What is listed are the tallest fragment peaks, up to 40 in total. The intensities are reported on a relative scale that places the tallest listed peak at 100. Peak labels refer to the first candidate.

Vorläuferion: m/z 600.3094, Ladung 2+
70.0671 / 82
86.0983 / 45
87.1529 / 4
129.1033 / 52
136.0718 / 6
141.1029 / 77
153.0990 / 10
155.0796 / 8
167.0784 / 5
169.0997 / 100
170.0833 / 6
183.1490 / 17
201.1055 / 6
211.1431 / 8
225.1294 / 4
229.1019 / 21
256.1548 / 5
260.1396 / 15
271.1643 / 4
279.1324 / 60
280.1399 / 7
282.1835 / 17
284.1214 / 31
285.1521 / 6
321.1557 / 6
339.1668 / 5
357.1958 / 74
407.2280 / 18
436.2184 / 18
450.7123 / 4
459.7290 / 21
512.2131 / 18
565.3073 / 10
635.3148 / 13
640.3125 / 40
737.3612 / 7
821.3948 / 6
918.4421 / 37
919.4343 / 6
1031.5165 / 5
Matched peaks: 279.1324 y2 +PY | 407.2280 y3 +K | 635.3148 y5 +PM | 821.3948 y7 +GE | 918.4421 y8 +P | 459.7290 y8 2+ | 1031.5165 y9 +L | 169.0997 b2 +AP | 282.1835 b3 +L | 565.3073 b6 +PGE | 450.7123 y8-H2O 2+ | 141.1029 a2 | 155.0796 internal PG | 183.1490 internal PL-CO | 201.1055 internal PM-CO | 211.1431 internal PL | 229.1019 internal PM | 260.1396 internal MK | 284.1214 internal PGE | 357.1958 internal PMK | 512.2131 internal PGEPM | 640.3125 internal PGEPMK | 70.0671 immonium P | 86.0983 immonium L/I | 280.1399 y2 iso1 | 919.4343 y8 iso1
Proposed peptides:
* APLPGEPMKPY: 0.99
Modifications: none; Cleavages seen: 6 of 10; Protein: 4-aminobutyrate aminotransferase, mitochondrial isoform X2 (412177, A0A7M7R9N0); Position in protein: 25-35; Observed mass: 1198.604 Da; Specificity: one end was not made by the enzyme

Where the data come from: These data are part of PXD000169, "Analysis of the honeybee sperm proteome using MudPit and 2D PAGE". Organism: Apis mellifera. The sample: material: sperm; time: adult male, 2-3 weeks after emergence; method: MudPIT, strong cation exchange then C18, Agilent QTOF. Protein digestion was performed with trypsin.